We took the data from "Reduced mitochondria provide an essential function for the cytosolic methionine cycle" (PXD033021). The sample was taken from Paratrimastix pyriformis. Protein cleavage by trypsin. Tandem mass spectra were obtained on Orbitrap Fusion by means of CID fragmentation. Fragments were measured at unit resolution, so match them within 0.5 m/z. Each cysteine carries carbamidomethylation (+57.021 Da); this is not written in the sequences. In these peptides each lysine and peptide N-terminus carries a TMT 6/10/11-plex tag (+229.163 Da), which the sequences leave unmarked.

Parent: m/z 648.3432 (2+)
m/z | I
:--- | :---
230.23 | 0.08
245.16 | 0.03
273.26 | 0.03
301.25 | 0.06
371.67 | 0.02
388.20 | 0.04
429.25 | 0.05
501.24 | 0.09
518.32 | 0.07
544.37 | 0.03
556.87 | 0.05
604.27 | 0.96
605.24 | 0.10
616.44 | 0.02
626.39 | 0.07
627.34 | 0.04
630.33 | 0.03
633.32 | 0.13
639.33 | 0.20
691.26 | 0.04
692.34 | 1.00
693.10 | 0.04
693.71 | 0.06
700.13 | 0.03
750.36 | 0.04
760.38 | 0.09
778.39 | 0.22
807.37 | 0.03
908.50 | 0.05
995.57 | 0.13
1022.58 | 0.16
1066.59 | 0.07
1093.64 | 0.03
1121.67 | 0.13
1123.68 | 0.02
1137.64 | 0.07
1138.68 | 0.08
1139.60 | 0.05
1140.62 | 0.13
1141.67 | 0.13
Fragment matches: y4 = 518.32; y6 +SS = 692.34; y7 +D = 807.37; y8 +T = 908.50; y9 +S = 995.57; b1 +A = 301.25; b2 +S = 388.20; b4 +TD = 604.27; b5 +S = 691.26; b6 +S = 778.39; b8 +PF = 1022.58; b9 +V = 1121.67; y4-NH3 = 501.24; b6-H2O = 760.38; a1 = 273.26; a6 = 750.36; a9 = 1093.64; precursor-H2O^2 = 639.33
Call: ASTDSSPFVR, secure, 99%
Bonds covered: 8 of 9
Observed mass: 1294.672 Da
Stretches of unproven order: P7-F8